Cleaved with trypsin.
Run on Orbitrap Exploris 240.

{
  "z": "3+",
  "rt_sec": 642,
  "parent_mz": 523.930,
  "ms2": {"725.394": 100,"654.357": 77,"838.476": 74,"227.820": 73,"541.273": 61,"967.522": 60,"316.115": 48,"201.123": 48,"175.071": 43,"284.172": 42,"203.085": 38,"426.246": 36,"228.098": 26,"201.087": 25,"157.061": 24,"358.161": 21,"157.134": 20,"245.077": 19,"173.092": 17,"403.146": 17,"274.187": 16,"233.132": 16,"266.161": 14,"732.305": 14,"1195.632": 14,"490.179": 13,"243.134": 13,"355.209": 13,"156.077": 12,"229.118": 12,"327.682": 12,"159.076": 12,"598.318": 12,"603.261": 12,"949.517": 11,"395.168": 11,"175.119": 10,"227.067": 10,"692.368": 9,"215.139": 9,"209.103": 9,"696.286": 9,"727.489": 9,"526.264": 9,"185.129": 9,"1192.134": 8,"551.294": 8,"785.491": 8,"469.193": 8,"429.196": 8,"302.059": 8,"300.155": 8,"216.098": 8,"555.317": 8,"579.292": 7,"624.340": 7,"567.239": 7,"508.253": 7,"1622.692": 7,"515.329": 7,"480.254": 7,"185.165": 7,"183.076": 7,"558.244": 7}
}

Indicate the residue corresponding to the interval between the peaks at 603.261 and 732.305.
The residue matching the gap of 129.044 is glutamate (E), residue mass 129.043.

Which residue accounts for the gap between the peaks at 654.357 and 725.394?
The residue mass of alanine (A) is 71.037, which matches the gap of 71.037.

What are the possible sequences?
  SSAEDIELALDAAHK (confidence 99%)

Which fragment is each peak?
b2-H2O: 157.061
LA-CO internal: 157.134
SA internal: 159.076
AE-CO internal: 173.092
b2: 175.071
AE-H2O internal: 183.076
LA internal: 185.129
AE internal: 201.087
DI-CO internal: 201.123
AH internal: 209.103
IE-CO internal: 215.139
ED-H2O internal: 227.067
b3-H2O: 228.098
DI internal: 229.118
IE internal: 243.134
ED internal: 245.077
y2-H2O: 266.161
y2: 284.172
ALD internal: 300.155
AED internal: 316.115
y6++: 327.682
y3: 355.209
EDI internal: 358.161
DAAH internal: 395.168
SAED internal: 403.146
y4: 426.246
AEDI internal: 429.196
b5: 490.179
y5: 541.273
y11++: 598.318
b6: 603.261
y6: 654.357
y7: 725.394
b7: 732.305
y8: 838.476
y9-H2O: 949.517
y9: 967.522
y11: 1195.632

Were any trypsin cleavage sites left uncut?
Zero missed sites.

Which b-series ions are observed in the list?
b2, b5, b6 and b7.

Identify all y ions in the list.
y2, y3, y4, y5, y6, y7, y8, y9 and y11.